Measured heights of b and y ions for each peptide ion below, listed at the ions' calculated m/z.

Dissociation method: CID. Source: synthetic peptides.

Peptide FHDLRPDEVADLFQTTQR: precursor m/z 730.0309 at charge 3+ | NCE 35
253.140	11	y4++
257.126	15	b4++
285.135	107	b2+
303.178	45	y2+
317.169	15	y5++
335.177	14	b5++
390.704	39	y6++
400.162	69	b3+
404.225	145	y3+
441.217	54	b7++
447.246	46	y7++
505.273	368	y4+
513.246	23	b4+
540.278	47	y9++
555.272	219	b9++
589.812	9	y10++
590.791	310	b10++
633.331	406	y5+
648.304	661	b11++
654.333	23	y11++
669.347	99	b5+
704.846	999	b12++
760.373	26	y13++
766.399	36	b6+
778.381	519	b13++
780.400	625	y6+
838.424	49	y14++
842.410	447	b14++
881.426	35	b7+
892.934	155	b15++
893.484	288	y7+
894.966	203	y15++
943.458	195	b16++
952.479	552	y16++
1007.487	107	b17++
1008.511	183	y8+
1010.469	38	b8+
1021.008	45	y17++
1079.548	85	y9+
1109.537	41	b9+
1178.616	25	y10+
1180.575	51	b10+
1295.601	51	b11+
1307.659	26	y11+
1408.686	33	b12+
1422.686	1	y12+
1555.754	19	b13+

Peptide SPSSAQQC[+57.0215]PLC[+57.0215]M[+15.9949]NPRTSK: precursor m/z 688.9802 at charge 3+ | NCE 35
185.092	2	b2+
234.145	6	y2+
246.150	3	y4++
272.124	31	b3+
294.677	9	y5++
335.193	13	y3+
351.698	24	y6++
359.156	39	b4+
425.216	16	y7++
430.193	71	b5+
491.294	11	y4+
505.231	71	y8++
558.252	73	b6+
561.773	20	y9++
588.346	82	y5+
610.300	225	y10++
690.315	2	y11++
702.389	26	y6+
754.344	378	y12++
818.374	616	y13++
846.341	69	b8+
849.425	32	y7+
853.892	565	y14++
865.874	94	b15++
897.408	686	y15++
916.398	11	b16++
940.924	999	y16++
959.914	31	b17++
989.451	19	y17++
1009.455	59	y8+
1056.478	34	b10+
1122.539	4	y9+
1216.509	5	b11+
1219.592	23	y10+
1363.544	3	b12+
1379.623	10	y11+
1477.587	2	b13+

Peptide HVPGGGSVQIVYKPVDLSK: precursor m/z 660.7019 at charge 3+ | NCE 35
234.145	1	y2+
237.135	67	b2+
253.130	1	b6++
281.166	1	y5++
296.646	1	b7++
334.187	1	b3+
346.180	1	b8++
347.229	6	y3+
391.209	1	b4+
393.740	1	y7++
410.209	1	b9++
448.230	1	b5+
462.256	6	y4+
466.751	4	b10++
475.271	1	y8++
505.252	1	b6+
516.285	2	b11++
524.805	1	y9++
561.324	3	y5+
581.348	1	y10++
592.284	2	b7+
597.817	1	b12++
645.377	7	y11++
691.352	1	b8+
694.911	1	y12++
738.427	1	y13++
766.938	1	y14++
786.472	4	y7+
795.448	5	y15++
817.438	9	b16++
819.411	3	b9+
823.959	1	y16++
872.486	999	y17++
917.497	8	b18++
922.020	14	y18++
932.495	3	b10+
949.535	7	y8+
1031.563	2	b11+
1048.604	4	y9+
1161.688	1	y10+
1194.627	1	b12+
1289.746	1	y11+
1475.847	1	y13+

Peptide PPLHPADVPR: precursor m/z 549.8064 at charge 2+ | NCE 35
175.119	65	y1+
195.113	15	b2+
272.172	58	y2+
279.156	7	y5++
307.176	3	b6++
308.197	77	b3+
327.682	11	y6++
371.240	953	y3+
396.212	97	y7++
414.224	2	b8++
445.256	395	b4+
452.754	34	y8++
486.267	35	y4+
501.280	491	y9++
542.309	53	b5+
557.304	24	y5+
613.346	27	b6+
654.357	853	y6+
728.373	999	b7+
791.416	184	y7+
827.441	84	b8+
904.500	83	y8+
924.494	28	b9+
1001.553	45	y9+